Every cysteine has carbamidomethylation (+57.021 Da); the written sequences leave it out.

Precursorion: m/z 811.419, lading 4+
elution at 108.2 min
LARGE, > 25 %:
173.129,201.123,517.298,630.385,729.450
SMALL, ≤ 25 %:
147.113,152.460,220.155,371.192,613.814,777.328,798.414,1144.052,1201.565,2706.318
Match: SLIEAFHPLYLQMSHEDFQNIVIPSSVK (probable)
Elemental formula: C149H228N36O43S
Explained intensity: 85%
Cleavages seen: 7 of 27
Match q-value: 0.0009
Species: Cajanus cajan
Observed mass: 3241.647 Da
Order not fixed by the main ion series: S1-L2, I3-H7, P8-Q19, N20-I21, P24-V27
Marked peaks: 147.113 is y1, 173.129 is a2, 201.123 is b2, 371.192 is int. PSSV, 517.298 is y5, 630.385 is y6, 729.450 is y7, 798.414 is b7, 1144.052 is b19²⁺

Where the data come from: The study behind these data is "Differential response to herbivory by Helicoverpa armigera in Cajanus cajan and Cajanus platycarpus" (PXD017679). The material is from Cajanus cajan. Conditions of this sample: material: leaf. Digest: trypsin. Run on Q Exactive HF.